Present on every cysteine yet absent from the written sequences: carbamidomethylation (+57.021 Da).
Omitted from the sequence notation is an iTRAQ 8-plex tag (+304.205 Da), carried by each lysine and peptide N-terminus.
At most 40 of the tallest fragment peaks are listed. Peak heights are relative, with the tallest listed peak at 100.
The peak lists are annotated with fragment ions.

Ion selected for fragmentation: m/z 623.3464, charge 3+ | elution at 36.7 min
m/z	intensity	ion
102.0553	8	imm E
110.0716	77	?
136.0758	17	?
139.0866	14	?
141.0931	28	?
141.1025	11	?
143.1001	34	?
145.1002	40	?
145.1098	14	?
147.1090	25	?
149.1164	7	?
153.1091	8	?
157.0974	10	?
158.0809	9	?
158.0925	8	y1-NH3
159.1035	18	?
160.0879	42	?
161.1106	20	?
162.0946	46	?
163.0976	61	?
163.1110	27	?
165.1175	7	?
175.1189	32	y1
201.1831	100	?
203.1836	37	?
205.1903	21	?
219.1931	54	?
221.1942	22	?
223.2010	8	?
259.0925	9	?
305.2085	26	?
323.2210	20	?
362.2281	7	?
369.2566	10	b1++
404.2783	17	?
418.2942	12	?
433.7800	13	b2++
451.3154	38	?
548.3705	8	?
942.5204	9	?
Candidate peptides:
#1 KEVVEEAENGR [90%]
Mods: only the fixed ones | Formula: C65[13C]14H134N22[15N]2O27 | Calculated monoisotopic mass: 1867.0261 Da | Error: -4.6 ppm | Matched intensity: 7% | Bond coverage: 3 of 10 | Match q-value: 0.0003 | Source protein: Prothymosin alpha (PTMA, P06454) | Position in protein: 21-31 | Residues whose order the peaks leave open: V3-G10

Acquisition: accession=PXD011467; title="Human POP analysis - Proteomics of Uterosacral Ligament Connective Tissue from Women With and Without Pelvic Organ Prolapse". The origin of the sample is Homo sapiens. Sample details: material: uterosacral ligament connective tissue. The digesting enzyme was trypsin. Data were collected on Q Exactive.